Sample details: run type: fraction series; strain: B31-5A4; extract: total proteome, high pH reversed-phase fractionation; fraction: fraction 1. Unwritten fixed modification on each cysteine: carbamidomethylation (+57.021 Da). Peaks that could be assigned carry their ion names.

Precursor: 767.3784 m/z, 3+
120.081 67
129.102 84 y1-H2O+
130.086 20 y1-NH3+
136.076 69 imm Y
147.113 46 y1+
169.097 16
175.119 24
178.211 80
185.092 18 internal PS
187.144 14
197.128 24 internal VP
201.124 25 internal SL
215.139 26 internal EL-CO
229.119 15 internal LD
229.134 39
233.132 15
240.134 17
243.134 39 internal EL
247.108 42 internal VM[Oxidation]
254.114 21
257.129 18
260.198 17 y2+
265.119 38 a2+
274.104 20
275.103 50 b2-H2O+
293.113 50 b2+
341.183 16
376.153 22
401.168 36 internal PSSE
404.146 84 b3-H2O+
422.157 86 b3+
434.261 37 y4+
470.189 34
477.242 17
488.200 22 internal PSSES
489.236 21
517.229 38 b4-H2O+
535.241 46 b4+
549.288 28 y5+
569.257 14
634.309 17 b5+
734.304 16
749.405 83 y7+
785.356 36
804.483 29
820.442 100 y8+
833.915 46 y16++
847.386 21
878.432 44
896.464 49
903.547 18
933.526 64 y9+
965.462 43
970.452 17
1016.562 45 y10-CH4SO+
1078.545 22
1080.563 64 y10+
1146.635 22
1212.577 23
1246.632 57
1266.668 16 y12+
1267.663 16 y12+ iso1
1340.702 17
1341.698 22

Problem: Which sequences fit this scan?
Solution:
1. EYELVPSSESVM[Oxidation]LASLDSSIK | 99%